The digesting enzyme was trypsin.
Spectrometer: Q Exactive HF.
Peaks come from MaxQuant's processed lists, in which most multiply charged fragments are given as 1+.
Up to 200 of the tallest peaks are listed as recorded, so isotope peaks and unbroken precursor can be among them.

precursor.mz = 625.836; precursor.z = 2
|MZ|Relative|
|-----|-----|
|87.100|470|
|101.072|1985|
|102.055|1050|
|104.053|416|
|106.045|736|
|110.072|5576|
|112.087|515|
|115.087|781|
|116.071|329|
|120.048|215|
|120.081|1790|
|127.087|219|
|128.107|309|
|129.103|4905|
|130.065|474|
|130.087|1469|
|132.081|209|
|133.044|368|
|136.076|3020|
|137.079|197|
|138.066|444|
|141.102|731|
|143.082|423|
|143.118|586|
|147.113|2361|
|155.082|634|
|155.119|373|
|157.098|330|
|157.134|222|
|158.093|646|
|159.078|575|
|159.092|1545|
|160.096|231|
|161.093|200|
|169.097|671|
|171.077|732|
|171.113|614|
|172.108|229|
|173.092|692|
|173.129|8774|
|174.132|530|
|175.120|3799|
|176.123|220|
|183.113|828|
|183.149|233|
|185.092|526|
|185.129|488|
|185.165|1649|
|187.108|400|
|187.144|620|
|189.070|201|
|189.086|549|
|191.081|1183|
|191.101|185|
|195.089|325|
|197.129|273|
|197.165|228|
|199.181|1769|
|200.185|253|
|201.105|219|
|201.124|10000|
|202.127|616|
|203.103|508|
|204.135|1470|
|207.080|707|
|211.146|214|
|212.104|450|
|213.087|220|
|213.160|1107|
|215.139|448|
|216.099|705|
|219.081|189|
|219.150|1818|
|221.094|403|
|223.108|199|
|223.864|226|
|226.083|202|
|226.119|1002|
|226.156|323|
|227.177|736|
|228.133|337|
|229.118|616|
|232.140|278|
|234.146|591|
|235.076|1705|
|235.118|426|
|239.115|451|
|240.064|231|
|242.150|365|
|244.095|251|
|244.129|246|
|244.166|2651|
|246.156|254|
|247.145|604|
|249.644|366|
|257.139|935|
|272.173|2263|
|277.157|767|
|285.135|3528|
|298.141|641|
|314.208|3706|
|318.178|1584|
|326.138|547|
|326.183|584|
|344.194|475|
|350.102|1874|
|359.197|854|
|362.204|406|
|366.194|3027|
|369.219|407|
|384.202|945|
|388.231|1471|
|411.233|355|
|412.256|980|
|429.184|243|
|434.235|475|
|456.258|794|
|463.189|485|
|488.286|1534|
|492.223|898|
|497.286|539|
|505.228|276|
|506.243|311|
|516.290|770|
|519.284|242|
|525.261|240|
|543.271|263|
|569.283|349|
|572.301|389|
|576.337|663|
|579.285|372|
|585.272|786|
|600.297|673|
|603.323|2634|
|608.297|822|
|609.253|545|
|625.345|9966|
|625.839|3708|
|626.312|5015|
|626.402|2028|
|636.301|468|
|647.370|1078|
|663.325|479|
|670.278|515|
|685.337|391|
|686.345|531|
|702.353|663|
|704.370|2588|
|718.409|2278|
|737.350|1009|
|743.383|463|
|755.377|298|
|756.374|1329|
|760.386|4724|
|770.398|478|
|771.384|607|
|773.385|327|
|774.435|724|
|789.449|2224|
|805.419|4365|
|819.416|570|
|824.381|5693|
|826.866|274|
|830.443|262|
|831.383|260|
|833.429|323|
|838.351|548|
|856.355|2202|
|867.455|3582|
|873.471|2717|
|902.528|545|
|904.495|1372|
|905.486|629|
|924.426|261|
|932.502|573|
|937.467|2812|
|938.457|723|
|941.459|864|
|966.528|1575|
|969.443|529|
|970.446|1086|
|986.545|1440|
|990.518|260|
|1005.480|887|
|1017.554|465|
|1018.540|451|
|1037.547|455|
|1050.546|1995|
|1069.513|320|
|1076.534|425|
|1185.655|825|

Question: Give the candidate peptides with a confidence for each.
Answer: TVILSTGM(ox)STPK, secure

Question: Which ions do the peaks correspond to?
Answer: 104.053 = immonium M, 129.103 = y1-H2O, 130.087 = y1-NH3, 147.113 = y1, 173.129 = a2, 174.132 = a2 iso1, 183.113 = b2-H2O, 201.124 = b2, 202.127 = b2 iso1, 226.156 = y2-H2O, 244.166 = y2, 314.208 = b3, 572.301 = y6-CH4SO, 579.285 = y5, 625.839 = precursor++, 636.301 = y6, 737.350 = y7, 760.386 = y8-CH4SO, 824.381 = y8, 873.471 = y9-CH4SO, 937.467 = y9, 1050.546 = y10

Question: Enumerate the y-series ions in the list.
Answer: y1, y2, y5, y6, y7, y8, y9 and y10.

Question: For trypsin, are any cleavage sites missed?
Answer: Zero missed sites.

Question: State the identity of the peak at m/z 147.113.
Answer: The peak at m/z 147.113 is assigned to y1, which represents the last residue (K), charge 1+.

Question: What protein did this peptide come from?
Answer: N,N'-diacetyllegionaminic acid synthase (legI, A0ABY3Z0E1), residues 153 to 164.